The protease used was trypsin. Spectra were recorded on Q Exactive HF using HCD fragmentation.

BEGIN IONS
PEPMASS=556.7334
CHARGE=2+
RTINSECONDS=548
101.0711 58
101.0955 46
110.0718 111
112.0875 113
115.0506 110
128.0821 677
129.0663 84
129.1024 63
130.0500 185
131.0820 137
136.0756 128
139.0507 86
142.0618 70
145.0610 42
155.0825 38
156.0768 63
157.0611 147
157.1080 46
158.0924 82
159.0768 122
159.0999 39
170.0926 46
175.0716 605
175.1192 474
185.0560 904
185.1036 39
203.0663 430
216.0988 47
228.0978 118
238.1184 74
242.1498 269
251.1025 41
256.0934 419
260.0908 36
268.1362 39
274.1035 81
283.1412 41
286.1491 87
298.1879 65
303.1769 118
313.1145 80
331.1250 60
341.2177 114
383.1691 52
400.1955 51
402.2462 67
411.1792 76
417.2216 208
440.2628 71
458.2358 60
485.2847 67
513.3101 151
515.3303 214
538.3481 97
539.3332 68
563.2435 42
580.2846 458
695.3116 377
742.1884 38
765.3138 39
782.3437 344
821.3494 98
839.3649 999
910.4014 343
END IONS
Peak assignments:
Q immonium: 101.0711
R-NH3 immonium: 112.0875
internal-AG: 129.0663
internal-SA-CO: 131.0820
Y immonium: 136.0756
internal-GS: 145.0610
y1-H2O: 157.1080
y1-NH3: 158.0924
internal-SA: 159.0768
a2: 175.0716
y1: 175.1192
b2-H2O: 185.0560
b2: 203.0663
internal-SAG: 216.0988
b3-H2O: 256.0934
b3: 274.1035
y2-NH3: 286.1491
y2: 303.1769
b4-H2O: 313.1145
b4: 331.1250
y3-NH3: 400.1955
y7-H2O²⁺: 411.1792
y3: 417.2216
y4: 580.2846
y5: 695.3116
y6-NH3: 765.3138
y6: 782.3437
y7-H2O: 821.3494
y7: 839.3649
y8: 910.4014
Peptide call: DSAGSDYNQR
Conf.: 0.99
Molecular formula: C43H65N15O20
Calculated mass: 1111.4530 Da
Mass error: -0.7 ppm
Intensity explained: 67%
Bond coverage: 8 of 9
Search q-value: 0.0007
Residues whose order the peaks leave open: D1-S2